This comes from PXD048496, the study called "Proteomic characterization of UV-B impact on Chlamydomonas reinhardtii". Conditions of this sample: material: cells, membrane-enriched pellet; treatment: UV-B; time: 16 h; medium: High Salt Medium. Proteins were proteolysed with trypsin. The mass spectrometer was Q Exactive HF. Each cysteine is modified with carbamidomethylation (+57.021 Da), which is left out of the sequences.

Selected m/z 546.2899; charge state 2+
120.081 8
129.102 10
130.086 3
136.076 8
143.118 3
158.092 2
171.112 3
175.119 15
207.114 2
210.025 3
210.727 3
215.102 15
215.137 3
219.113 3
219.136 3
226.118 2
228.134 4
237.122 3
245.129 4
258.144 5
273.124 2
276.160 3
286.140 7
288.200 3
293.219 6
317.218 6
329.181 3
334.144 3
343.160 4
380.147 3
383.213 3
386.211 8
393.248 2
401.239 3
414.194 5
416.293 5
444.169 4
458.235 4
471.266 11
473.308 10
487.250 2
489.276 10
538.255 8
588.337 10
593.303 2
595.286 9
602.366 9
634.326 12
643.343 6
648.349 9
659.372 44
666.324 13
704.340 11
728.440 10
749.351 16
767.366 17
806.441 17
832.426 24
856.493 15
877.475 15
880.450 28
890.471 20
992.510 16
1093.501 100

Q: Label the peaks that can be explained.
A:
120.081 imm. F
129.102 y1-H2O
130.086 y1-NH3
215.102 b2
228.134 internal-GVA
258.144 a3
286.140 b3
317.218 y3
343.160 internal-ADGV
473.308 y5
588.337 y6
659.372 y7
806.441 y8
877.475 y9
992.510 y10

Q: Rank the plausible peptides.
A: VDAFADGVAVK (99%)

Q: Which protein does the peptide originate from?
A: Threonine dehydratase (CHLRE_02g073200v5, A0A2K3DZY2), residues 337 to 347.